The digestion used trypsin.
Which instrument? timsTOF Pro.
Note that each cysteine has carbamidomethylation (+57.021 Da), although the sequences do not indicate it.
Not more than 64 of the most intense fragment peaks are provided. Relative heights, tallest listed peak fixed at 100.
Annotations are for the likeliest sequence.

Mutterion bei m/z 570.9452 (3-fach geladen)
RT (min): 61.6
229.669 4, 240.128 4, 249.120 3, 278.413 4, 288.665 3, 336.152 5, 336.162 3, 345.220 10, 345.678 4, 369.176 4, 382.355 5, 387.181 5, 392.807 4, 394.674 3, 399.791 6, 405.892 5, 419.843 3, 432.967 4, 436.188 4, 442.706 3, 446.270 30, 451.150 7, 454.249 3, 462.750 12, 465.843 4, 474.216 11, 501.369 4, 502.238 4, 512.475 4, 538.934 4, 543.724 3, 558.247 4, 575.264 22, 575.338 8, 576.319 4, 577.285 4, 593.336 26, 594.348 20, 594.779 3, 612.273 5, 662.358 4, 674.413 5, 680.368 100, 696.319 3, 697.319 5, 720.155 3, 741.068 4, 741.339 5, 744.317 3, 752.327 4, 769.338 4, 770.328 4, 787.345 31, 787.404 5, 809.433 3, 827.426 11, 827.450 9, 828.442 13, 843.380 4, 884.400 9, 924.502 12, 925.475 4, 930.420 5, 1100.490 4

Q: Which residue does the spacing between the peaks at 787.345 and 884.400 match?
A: Observed 97.055, residue mass 97.053, matched to proline (P).

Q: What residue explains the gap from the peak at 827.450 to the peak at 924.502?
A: Here the gap is 97.052, a match for proline (P) with its residue mass of 97.053.

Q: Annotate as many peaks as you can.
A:
| m/z | ion |
|---|---|
| 345.220 | y3 |
| 446.270 | y4 |
| 593.336 | y5 |
| 680.368 | y6 |
| 827.450 | y7 |
| 924.502 | y8 |
| 462.750 | y8(2+) |
| 575.264 | b5 |
| 787.345 | b7 |
| 884.400 | b8 |
| 442.706 | b8(2+) |
| 575.338 | y5-18 |
| 576.319 | y5-17 |
| 288.665 | y5-17(2+) |
| 662.358 | y6-18 |
| 809.433 | y7-18 |
| 558.247 | b5-17 |
| 769.338 | b7-18 |
| 770.328 | b7-17 |
| 1100.490 | b10-18 |
| 336.152 | int. SFT |
| 474.216 | int. SEKE |

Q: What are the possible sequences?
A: TSEKEPDPFSFTIGR
Confidence: very strong